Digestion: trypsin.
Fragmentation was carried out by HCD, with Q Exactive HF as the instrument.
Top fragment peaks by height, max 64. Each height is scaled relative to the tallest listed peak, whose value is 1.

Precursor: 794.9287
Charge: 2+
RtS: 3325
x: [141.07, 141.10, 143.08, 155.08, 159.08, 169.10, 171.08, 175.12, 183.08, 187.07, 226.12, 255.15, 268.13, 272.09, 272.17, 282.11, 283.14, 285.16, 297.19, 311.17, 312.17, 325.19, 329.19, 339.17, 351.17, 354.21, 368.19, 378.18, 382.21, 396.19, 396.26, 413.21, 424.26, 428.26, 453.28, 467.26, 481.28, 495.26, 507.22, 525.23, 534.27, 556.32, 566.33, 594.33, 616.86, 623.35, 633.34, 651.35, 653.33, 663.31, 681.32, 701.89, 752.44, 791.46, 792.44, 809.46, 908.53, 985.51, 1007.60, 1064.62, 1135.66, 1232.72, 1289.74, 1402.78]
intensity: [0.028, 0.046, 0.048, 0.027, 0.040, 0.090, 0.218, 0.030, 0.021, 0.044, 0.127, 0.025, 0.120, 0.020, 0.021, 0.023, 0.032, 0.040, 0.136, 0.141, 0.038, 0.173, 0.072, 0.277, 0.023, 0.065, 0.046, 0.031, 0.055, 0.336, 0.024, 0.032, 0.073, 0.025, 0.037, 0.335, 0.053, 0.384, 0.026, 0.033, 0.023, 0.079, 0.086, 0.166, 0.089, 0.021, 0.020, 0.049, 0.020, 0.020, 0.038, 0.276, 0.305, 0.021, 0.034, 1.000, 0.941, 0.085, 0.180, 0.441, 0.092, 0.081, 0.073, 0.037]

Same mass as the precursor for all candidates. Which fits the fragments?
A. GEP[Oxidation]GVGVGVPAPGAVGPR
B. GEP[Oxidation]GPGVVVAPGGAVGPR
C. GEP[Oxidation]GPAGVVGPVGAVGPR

C: GEP[Oxidation]GPAGVVGPVGAVGPR. Ion types: b and y; matched: 11 for A, 12 for B and 19 for C.

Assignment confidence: 0.90
Peak identities:
| m/z | ion |
|---|---|
| 141.10 | int PA-CO |
| 143.08 | int P[Oxidation]G-CO |
| 155.08 | int GP |
| 159.08 | a2 |
| 169.10 | int PA |
| 171.08 | int P[Oxidation]G |
| 175.12 | y1 |
| 187.07 | b2 |
| 226.12 | int GPA |
| 255.15 | y2-NH3 |
| 268.13 | int P[Oxidation]GP |
| 272.17 | y2 |
| 282.11 | b3-H2O |
| 283.14 | int GPAG |
| 285.16 | int GAVG |
| 311.17 | int GPVG |
| 312.17 | y3-NH3 |
| 325.19 | int PAGV |
| 329.19 | y3 |
| 339.17 | int P[Oxidation]GPA |
| 396.19 | int P[Oxidation]GPAG |
| 424.26 | int PAGVV |
| 428.26 | y4 |
| 481.28 | int PAGVVG |
| 495.26 | int P[Oxidation]GPAGV |
| 507.22 | b6-H2O |
| 525.23 | b6 |
| 556.32 | y6 |
| 616.86 | y14++ |
| 653.33 | a8 |
| 663.31 | b8-H2O |
| 681.32 | b8 |
| 701.89 | y16++ |
| 752.44 | y8 |
| 792.44 | y9-NH3 |
| 809.46 | y9 |
| 908.53 | y10 |
| 1007.60 | y11 |
| 1064.62 | y12 |
| 1135.66 | y13 |
| 1232.72 | y14 |
| 1289.74 | y15 |
| 1402.78 | y16 |